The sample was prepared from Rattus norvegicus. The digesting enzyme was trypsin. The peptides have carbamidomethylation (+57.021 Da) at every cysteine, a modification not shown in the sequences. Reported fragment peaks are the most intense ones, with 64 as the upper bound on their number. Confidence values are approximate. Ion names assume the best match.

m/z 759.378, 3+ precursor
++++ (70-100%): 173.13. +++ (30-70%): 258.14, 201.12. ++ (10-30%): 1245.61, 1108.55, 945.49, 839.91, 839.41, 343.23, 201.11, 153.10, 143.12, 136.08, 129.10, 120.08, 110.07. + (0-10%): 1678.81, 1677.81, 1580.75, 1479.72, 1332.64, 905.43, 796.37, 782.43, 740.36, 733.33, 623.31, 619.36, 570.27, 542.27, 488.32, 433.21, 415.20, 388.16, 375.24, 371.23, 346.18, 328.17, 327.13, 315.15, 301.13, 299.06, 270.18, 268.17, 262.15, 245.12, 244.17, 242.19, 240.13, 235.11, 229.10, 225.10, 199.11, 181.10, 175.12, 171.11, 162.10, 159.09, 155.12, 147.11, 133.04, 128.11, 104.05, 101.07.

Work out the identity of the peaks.
| m/z | ion |
|---|---|
| 175.12 | y1 +R |
| 262.15 | y2 +S |
| 375.24 | y3 +I |
| 488.32 | y4 +I |
| 619.36 | y5 +M |
| 782.43 | y6 +Y |
| 945.49 | y7 +Y |
| 1108.55 | y8 +Y |
| 1245.61 | y9 +H |
| 623.31 | y9(2+) |
| 1332.64 | y10 +S |
| 1479.72 | y11 +F |
| 740.36 | y11(2+) |
| 1580.75 | y12 +T |
| 1677.81 | y13 +P |
| 839.41 | y13(2+) |
| 201.12 | b2 +TV |
| 258.14 | b3 +G |
| 371.23 | b4 +I |
| 245.12 | y2-17 |
| 240.13 | b3-18 |
| 173.13 | a2 |
| 343.23 | a4 |
| 143.12 | int. GI-28 |
| 171.11 | int. GI |
| 181.10 | int. PT-18 |
| 199.11 | int. PT |
| 201.11 | int. PM-28 |
| 225.10 | int. SH |
| 229.10 | int. PM |
| 235.11 | int. FS |
| 268.17 | int. GIP |
| 270.18 | int. VGI |
| 301.13 | int. HY |
| 327.13 | int. YY |
| 328.17 | int. PTF-18 |
| 346.18 | int. PTF |
| 388.16 | int. SHY |
| 433.21 | int. PTFS |
| 570.27 | int. PTFSH |
| 733.33 | int. PTFSHY |
| 104.05 | immonium M |
| 110.07 | immonium H |
| 120.08 | immonium F |
| 136.08 | immonium Y |
| 839.91 | y13(2+) 13C |
| 1678.81 | y13 13C |

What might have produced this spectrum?
TVGIPMPTFSHYYYMIISR (99%)

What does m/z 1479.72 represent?
That's y11 at m/z 1479.72, in other words the last 11 residues (FSHYYYMIISR), charge 1+.